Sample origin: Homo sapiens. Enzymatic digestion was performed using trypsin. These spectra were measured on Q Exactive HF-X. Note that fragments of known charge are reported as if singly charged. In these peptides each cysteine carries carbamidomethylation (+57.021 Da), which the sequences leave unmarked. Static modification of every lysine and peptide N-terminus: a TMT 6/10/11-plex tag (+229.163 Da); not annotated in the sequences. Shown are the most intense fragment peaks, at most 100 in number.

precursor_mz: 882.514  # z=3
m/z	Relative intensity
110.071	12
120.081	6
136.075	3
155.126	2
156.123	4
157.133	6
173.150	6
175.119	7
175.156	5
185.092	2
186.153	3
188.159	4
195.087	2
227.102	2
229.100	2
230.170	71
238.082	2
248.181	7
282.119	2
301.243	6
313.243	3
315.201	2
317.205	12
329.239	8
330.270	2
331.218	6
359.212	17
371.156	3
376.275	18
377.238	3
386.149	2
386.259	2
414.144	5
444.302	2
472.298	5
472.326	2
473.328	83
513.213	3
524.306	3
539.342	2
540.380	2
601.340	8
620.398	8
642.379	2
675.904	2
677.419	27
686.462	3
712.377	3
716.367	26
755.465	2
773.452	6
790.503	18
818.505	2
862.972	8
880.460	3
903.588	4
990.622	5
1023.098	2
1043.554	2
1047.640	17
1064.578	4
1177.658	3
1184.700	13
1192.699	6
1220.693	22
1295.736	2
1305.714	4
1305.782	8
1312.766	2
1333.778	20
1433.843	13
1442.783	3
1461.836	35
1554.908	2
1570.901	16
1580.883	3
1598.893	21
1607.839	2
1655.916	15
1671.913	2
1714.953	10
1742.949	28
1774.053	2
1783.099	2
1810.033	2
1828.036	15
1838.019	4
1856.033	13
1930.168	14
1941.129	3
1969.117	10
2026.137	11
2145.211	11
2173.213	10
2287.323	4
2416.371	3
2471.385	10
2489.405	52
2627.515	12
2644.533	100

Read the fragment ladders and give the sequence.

The precursor at m/z 882.514 with charge 3+ has a neutral mass of 2644.520 Da.

Take water plus a proton (19.018) as the start and read the y series from the C-terminus:
y1 376.275: +357.257 = K(+229.16)
y2 473.328: +97.053 = P
y3 620.398: +147.070 = F
y4 677.419: +57.021 = G
y5 790.503: +113.084 = L/I
y6 903.588: +113.085 = L/I
y7 990.622: +87.034 = S
y8 1047.640: +57.018 = G
y9 1184.700: +137.060 = H
y10 1312.766: +128.066 = Q
y12 1783.099: +470.333 = tentatively K(+229.16) + L/I, order unknown
y13 1930.168: +147.069 = F
y(n) 2287.323: +357.155 = a gap of unknown composition
Subtracting the last y ion from MH+: 358.20 = E with the terminal +229.16

Series: b; read from: N-terminus; start: a proton (1.007):
b1 359.212: +358.205 = E with the terminal +229.16
b2 472.298: +113.086 = L/I
b3 601.340: +129.042 = E
b4 716.367: +115.027 = D
b6 1220.693: +504.326 = tentatively F + K(+229.16), order unknown
b7 1333.778: +113.085 = L/I
b8 1461.836: +128.058 = Q
b9 1598.893: +137.057 = H
b10 1655.916: +57.023 = G
b11 1742.949: +87.033 = S
b12 1856.033: +113.084 = L/I
b13 1969.117: +113.084 = L/I
b14 2026.137: +57.020 = G
b15 2173.213: +147.076 = F
Whole peptide (MH+, less water) minus the last b ion: 454.30 = tentatively K(+229.16) + P, order unknown

The complement of y 1783.099 lies 357.26 from b 1220.693: K(+229.16)

It matches ELEDFKLQHGSILGFPK, which is 2644.520 Da by calculation. The mass differences alone cannot distinguish L from I.

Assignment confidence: firm
Identified fragments: 110.071 immonium H | 120.081 immonium F | 195.087 internal HG | 230.170 intact tag | 282.119 internal HGS | 331.218 a1+ | 359.212 b1+ | 376.275 y1+ | 444.302 a2+ | 472.298 b2+ | 473.328 y2+ | 601.340 b3+ | 620.398 y3+ | 677.419 y4+ | 716.367 b4+ | 790.503 y5+ | 862.972 b11-H2O++ | 903.588 y6+ | 990.622 y7+ | 1023.098 y14++ | 1047.640 y8+ | 1184.700 y9+ | 1192.699 a6+ | 1220.693 b6+ | 1295.736 y10-NH3+ | 1305.782 a7+ | 1312.766 y10+ | 1333.778 b7+ | 1433.843 a8+ | 1461.836 b8+ | 1570.901 a9+ | 1580.883 b9-H2O+ | 1598.893 b9+ | 1655.916 b10+ | 1714.953 a11+ | 1742.949 b11+ | 1783.099 y12+ | 1828.036 a12+ | 1838.019 b12-H2O+ | 1856.033 b12+ | 1930.168 y13+ | 1941.129 a13+ | 1969.117 b13+ | 2026.137 b14+ | 2145.211 a15+ | 2173.213 b15+ | 2287.323 y16+